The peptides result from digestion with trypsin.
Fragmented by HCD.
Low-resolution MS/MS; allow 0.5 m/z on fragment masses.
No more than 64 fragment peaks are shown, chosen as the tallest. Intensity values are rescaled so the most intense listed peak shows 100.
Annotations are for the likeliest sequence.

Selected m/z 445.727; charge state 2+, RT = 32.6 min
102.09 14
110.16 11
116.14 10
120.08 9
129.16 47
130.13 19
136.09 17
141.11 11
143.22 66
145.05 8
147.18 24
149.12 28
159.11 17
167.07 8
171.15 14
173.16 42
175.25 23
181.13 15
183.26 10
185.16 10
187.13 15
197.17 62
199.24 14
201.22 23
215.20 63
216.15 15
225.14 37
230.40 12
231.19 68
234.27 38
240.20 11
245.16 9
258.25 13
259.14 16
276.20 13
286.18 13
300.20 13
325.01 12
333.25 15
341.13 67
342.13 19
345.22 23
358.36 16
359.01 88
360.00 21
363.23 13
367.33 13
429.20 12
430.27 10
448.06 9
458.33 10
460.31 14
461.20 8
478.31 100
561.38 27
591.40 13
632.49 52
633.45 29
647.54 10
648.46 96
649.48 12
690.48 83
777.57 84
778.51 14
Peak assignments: [(102.09, "a1"), (129.16, "y1-H2O"), (147.18, "y1"), (215.20, "a2"), (225.14, "b2-H2O"), (234.27, "y2"), (300.20, "b3"), (345.22, "y3-H2O"), (363.23, "y3"), (460.31, "y4-H2O"), (478.31, "y4"), (591.40, "y5"), (648.46, "y6"), (649.48, "y6 isotope")]
Putative IDs:
#1 ELGIDESK (prob. 99%)
Molecular formula: C37H63N9O16; Theoretical neutral mass: 889.4393 Da; Intensity explained: 30%; Cleavages seen: 6 of 7; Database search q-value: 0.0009; Protein: acetyl-CoA C-acyltransferase (DR_2480, Q9RRK9); Protein's organism: Deinococcus radiodurans; Precursor neutral mass: 889.439 Da